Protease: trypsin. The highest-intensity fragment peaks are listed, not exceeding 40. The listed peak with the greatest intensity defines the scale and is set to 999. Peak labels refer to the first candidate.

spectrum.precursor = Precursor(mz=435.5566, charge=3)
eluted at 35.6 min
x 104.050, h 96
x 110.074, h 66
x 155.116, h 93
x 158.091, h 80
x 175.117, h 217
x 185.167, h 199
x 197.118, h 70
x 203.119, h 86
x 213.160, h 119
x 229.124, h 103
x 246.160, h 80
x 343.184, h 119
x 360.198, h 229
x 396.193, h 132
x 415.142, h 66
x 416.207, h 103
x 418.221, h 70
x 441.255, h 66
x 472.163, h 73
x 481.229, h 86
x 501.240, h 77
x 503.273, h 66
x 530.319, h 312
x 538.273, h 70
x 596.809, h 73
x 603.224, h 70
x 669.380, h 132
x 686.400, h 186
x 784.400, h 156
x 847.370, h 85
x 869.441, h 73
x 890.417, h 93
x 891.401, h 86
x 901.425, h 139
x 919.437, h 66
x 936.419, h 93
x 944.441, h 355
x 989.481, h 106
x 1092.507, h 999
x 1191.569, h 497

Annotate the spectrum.
175.117 [y1] | 246.160 [y2] | 360.198 [y3] | 686.400 [y6] | 481.229 [y8(2+)] | 1092.507 [y9] | 1191.569 [y10] | 213.160 [b2] | 158.091 [y1-17] | 669.380 [y6-17] | 784.400 [y7-17] | 944.441 [y8-17] | 185.167 [a2] | 441.255 [int. RGIN] | 104.050 [immonium M]

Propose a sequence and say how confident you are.
#1 IVMC(cam)DRGINAR, 0.99

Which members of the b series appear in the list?
b2.